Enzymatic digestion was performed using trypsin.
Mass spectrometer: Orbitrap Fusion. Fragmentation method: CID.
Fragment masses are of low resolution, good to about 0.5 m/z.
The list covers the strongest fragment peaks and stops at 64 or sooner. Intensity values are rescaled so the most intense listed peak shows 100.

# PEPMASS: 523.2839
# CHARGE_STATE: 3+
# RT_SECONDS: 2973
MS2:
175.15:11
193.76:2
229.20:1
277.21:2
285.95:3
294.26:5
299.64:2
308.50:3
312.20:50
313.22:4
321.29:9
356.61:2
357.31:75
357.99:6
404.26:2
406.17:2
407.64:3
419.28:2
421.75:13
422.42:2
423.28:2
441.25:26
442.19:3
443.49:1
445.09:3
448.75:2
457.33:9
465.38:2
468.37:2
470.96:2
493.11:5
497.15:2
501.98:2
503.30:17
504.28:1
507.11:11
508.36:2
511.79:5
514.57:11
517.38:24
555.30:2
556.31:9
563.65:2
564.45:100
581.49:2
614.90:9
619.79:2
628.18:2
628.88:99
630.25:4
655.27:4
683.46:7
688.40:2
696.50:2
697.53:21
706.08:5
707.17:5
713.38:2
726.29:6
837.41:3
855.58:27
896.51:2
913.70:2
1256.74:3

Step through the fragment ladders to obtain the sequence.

Precursor m/z 523.2839, charge 3+, neutral mass 1566.830 Da.

From the C-terminus, the y series, with water plus one proton (19.018) as its origin:
y1 175.15: +156.13 = R
y2 312.20: +137.05 = H
y3 441.25: +129.05 = E
y4 556.31: +115.06 = D
y5 655.27: +98.96 = V
y6 726.29: +71.02 = A
y7 855.58: +129.29 = E
MH+ minus the last y ion: 712.26 = an unassigned stretch

b ions, from the N-terminus, starting at a proton (1.007):
b 713.38: +712.37 = an unassigned stretch
b 1256.74: +543.36 = perhaps K(+229.16) + W (order unknown)
From the end of the b ladder to the whole peptide (MH+, less water): 293.09 = perhaps H + R (order unknown)

So far the sequence reads [712.37 Da]EAVDEHR, with masses in place of the unread parts.

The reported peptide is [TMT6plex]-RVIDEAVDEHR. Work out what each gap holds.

712.37 Da is [TMT6plex]-RVID, whose residues add up to 712.443.
Whole peptide: calculated 1566.832 Da, measured 1566.830.

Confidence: firm, 99%
Interpreted peaks: {"564.45": "b8^2", "628.88": "b9^2", "357.31": "b4^2", "312.20": "y2", "855.58": "y7", "441.25": "y3", "517.38": "precursor-18^3", "697.53": "b10^2", "421.75": "b5^2", "507.11": "b7^2", "175.15": "y1", "556.31": "y4", "457.33": "a2 or b6^2", "726.29": "y6", "294.26": "y2-18", "655.27": "y5", "837.41": "y7-18", "442.19": "y3 M+1", "285.95": "y7^3", "1256.74": "b9", "555.30": "b8-18^2", "713.38": "b4", "468.37": "b2-17", "419.28": "y7-18^2"}